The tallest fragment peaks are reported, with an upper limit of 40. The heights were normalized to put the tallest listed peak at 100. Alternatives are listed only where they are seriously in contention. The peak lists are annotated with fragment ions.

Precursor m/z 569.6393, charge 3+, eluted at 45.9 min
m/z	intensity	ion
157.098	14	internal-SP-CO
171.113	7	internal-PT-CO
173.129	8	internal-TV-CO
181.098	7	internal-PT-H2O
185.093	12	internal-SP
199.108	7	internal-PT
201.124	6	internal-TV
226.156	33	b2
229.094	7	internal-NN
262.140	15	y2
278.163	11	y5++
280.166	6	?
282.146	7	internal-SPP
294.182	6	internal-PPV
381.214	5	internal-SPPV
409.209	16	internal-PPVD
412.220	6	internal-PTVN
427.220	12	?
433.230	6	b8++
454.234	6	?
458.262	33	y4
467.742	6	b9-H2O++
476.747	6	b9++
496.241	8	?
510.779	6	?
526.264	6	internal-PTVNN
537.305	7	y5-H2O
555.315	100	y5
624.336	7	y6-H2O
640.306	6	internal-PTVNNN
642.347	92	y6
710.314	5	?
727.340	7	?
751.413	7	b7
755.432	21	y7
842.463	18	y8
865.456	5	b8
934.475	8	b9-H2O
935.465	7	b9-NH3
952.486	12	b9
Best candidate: PKPTVNNNSISPPVDK
Match probability: 0.99
Precursor error: -2.2 ppm | Share of listed intensity explained: 91% | Species: Danio rerio | Specificity: one end was not made by the enzyme | Order taken from the database: P1-K2, P3-N7, P13-V14, D15-K16

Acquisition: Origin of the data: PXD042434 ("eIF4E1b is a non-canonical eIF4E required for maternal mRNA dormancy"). Sampled organism(s): Danio rerio. The peptides come from proteins digested with trypsin. Dissociation method: HCD.